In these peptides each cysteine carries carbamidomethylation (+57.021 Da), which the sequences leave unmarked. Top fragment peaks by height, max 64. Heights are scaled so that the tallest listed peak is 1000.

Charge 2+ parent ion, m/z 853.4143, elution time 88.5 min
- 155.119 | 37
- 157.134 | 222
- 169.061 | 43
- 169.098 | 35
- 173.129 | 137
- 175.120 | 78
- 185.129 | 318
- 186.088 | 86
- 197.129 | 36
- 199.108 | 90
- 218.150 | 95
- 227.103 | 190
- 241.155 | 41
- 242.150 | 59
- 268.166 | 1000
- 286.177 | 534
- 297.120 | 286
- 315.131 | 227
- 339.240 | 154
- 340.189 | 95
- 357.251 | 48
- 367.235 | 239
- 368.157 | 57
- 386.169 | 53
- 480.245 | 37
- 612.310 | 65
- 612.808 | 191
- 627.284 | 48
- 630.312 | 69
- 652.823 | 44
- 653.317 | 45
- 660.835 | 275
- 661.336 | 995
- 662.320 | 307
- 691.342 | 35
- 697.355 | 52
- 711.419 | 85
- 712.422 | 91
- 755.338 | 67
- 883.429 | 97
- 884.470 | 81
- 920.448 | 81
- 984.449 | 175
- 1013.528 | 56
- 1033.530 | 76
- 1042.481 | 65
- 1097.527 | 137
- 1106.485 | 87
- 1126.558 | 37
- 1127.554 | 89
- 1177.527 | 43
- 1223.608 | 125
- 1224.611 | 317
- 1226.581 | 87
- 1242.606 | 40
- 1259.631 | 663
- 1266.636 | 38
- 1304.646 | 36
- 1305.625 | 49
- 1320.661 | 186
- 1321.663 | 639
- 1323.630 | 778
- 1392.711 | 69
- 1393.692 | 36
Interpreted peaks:
y1 +R	175.12
y5	711.42
y9	1126.56
y10 +P	1223.61
y10^2+	612.31
y11 +P	1320.66
y11^2+	660.84
b3 +EGQ	315.13
b4 +A	386.17
b2-H2O	169.06
b3-H2O	297.12
b4-H2O	368.16
Likeliest peptide: EGQAPPNEGDYFLLR - 90%
Molecular formula: C76H112N20O25 | Error: +1.9 ppm | Share of listed intensity explained: 14% | Bonds covered: 6 of 14 | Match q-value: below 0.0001 | Precursor neutral mass: 1704.814 Da | Order taken from the database: E1-Q3, N7-D10, Y11-L14

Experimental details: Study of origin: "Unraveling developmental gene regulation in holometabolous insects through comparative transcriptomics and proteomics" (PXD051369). Taxonomy: Bombyx mori. Peptides were generated by digestion with trypsin. Mass spectrometer Orbitrap Exploris 480, fragmentation HCD.